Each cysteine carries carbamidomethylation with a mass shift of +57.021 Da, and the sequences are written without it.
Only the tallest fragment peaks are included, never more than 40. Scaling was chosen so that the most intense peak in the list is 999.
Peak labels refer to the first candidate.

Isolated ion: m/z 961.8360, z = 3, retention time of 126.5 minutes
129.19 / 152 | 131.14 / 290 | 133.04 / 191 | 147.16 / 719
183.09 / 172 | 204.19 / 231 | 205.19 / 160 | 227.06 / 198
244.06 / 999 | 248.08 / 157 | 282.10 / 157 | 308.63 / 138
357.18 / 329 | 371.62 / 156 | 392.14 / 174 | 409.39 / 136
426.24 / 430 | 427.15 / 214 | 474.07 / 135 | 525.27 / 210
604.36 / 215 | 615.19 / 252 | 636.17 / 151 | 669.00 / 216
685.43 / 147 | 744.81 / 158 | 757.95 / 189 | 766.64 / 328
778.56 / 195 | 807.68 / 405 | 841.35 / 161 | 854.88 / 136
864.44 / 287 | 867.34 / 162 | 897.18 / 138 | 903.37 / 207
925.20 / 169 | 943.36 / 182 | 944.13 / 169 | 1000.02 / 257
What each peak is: {"147.16": "y1", "204.19": "y2", "392.14": "y4", "604.36": "y6", "757.95": "y15++", "807.68": "y16++", "864.44": "y17++", "1000.02": "y20++", "244.06": "b2", "357.18": "b3", "943.36": "b9", "129.19": "y1-H2O", "227.06": "b2-NH3", "426.24": "b4-H2O", "525.27": "b5-H2O"}
Rank 1: DQLSVLDN(+0.98)GVDIVVGTPGRLDDLVSTGK, possible, 40%; or other, possible, 60%

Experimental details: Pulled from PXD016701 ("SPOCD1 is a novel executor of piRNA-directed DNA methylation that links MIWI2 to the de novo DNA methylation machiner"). Sample organism: Mus musculus. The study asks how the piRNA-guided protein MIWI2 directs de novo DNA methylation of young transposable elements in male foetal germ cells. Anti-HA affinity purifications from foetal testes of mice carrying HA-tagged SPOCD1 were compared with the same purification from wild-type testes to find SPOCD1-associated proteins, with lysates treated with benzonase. E16.5 foetal testes (50 per replicate) lysed hypotonically, benzonase-treated, anti-HA magnetic bead IP, Rapigest elution, trypsin digestion, STAGE-tip desalting; nanoLC (50 cm EasySpray) on Orbitrap Fusion Lumos, label-free DDA. Sample details: material: foetal testis; time: embryonic day 16.5; genotype: wild type; treatment: benzonase; extract: anti-HA immunoprecipitation. The digestion used trypsin. The fragmentation method was HCD, and the measurements were made on Orbitrap Fusion Lumos. The fragment scans are low resolution (about ±0.5 m/z).